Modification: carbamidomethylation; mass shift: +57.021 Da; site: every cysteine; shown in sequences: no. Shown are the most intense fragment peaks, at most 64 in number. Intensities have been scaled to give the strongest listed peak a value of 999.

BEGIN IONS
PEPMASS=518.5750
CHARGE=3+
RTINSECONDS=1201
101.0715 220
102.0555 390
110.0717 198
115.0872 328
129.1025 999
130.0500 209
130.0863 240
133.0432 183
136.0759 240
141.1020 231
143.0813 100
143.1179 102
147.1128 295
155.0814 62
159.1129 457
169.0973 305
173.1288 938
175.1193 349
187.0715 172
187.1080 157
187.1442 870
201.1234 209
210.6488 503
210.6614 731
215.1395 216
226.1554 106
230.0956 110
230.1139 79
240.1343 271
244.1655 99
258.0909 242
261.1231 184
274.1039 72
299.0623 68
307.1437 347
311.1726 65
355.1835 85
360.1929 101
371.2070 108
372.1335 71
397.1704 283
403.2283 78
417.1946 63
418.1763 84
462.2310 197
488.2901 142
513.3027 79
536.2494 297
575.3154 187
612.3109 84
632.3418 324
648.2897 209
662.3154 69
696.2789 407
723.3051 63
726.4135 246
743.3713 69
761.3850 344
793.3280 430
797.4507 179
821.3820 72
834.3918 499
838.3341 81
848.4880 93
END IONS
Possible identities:
1) KPYVSGEPCTQCK: near certain, 99%
Modifications: only the fixed ones
Elemental formula: C65H104N18O22S2
Calculated mass: 1552.7014 Da
Precursor mass error: +1.1 ppm
Bonds covered: 9 of 12
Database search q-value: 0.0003
Neutral mass: 1552.703 Da
Stretches of unproven order: K1-P2, Y3-V4, T10-Q11
Marked peaks: imm(Q) 101.0715 | imm(E) 102.0555 | y1-H2O 129.1025 | y1-NH3 130.0863 | imm(C(cam)) 133.0432 | imm(Y) 136.0759 | y1 147.1128 | b2 226.1554 | int. SGE 274.1039 | y2 307.1437 | int. PYV 360.1929 | b3-H2O 371.2070 | y6++ 397.1704 | y3-H2O 417.1946 | y3-NH3 418.1763 | b4 488.2901 | y4 536.2494 | b5 575.3154 | b6 632.3418 | y5 696.2789 | b7-H2O 743.3713 | b7 761.3850 | y6 793.3280

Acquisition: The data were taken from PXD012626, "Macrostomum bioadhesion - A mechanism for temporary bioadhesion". Organism(s): Macrostomum lignano. Experimental condition: strain: DV1; material: tail tissue; extract: deglycosylated. Proteins were cut into peptides with trypsin. Instrument = Q Exactive; fragmentation = HCD.